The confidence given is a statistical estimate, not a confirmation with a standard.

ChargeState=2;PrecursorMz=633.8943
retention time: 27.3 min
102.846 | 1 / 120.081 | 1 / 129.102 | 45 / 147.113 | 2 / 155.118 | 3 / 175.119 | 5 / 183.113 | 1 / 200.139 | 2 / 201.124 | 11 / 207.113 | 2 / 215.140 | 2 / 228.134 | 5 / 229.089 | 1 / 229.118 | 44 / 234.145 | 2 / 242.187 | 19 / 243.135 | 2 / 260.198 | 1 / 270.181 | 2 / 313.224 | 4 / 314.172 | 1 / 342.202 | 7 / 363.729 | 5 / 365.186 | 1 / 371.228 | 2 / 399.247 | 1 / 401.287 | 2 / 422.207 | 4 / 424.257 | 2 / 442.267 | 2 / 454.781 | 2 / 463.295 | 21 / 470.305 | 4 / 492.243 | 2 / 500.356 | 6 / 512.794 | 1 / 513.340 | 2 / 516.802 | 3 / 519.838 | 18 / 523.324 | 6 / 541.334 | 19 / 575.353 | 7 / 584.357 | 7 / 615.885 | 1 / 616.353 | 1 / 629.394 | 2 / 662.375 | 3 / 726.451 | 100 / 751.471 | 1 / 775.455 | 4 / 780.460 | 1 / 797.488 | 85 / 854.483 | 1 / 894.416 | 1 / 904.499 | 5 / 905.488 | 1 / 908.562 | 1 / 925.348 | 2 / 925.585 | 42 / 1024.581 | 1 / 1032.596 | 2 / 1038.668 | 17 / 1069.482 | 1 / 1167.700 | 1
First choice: VEIKAPEVILR
Chance of being right: 0.99
Modifications: none | Elemental formula: C58H103N15O16 | Calculated mass: 1265.7707 Da | Matched intensity: 80% | Taxon: Cellulophaga lytica | Observed mass: 1265.774 Da
Peak assignments: 175.119 = y1; 200.139 = int KA; 201.124 = a2; 215.140 = int EI-CO; 229.118 = b2; 242.187 = int IK; 243.135 = int EI; 313.224 = int IKA; 342.202 = b3; 363.729 = y6++; 371.228 = int EIK; 399.247 = y7++; 401.287 = y3; 442.267 = int EIKA; 454.781 = y8-NH3++; 463.295 = y8++; 500.356 = y4; 513.340 = a5; 519.838 = y9++; 523.324 = b5-H2O; 541.334 = b5; 575.353 = y10-H2O++; 584.357 = y10++; 629.394 = y5; 726.451 = y6; 780.460 = y7-NH3; 797.488 = y7; 908.562 = y8-NH3; 925.585 = y8; 1038.668 = y9; 1167.700 = y10

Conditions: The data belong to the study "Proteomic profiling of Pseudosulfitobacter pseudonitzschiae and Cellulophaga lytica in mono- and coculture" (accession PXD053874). The study covers Cellulophaga lytica and Pseudosulfitobacter pseudonitzschiae. The enzyme used for digestion was trypsin. Tandem mass spectra were obtained on Orbitrap Exploris 480 by means of HCD fragmentation.